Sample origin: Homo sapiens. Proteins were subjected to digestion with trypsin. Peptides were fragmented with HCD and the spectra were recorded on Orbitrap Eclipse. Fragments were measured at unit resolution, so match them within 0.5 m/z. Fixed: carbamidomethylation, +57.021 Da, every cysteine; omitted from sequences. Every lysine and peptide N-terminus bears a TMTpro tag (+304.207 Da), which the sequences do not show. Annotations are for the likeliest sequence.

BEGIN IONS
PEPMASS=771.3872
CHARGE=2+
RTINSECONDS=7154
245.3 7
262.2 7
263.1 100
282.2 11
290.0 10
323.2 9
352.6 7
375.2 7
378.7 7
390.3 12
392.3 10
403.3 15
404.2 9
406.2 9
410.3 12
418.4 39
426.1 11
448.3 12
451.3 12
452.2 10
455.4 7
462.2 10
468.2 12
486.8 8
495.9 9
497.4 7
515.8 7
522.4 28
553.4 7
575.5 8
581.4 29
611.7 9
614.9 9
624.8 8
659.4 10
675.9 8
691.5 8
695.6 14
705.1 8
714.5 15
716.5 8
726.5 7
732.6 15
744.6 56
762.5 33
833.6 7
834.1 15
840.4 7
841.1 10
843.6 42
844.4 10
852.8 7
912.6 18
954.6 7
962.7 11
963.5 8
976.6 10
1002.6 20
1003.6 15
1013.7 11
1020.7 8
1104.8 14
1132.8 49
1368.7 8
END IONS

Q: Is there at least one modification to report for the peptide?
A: No reportable modification.

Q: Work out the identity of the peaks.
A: 263.1 (y2 +PF); 410.3 (y3 +F); 418.4 (b1 +L); 581.4 (b2 +Y); 744.6 (b3 +Y); 843.6 (b4 +V); 1003.6 (b5 +C); 1132.8 (b6 +E); 245.3 (y2-18); 392.3 (y3-18); 726.5 (b3-18); 390.3 (a1); 553.4 (a2); 716.5 (a3); 762.5 (p-18^2+)

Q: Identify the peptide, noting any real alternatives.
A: {"LYYVCEFPF": 0.99}

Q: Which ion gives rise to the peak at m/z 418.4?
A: Ion: b1. m/z: 418.4. Corresponds to the first residue (L), charge 1+.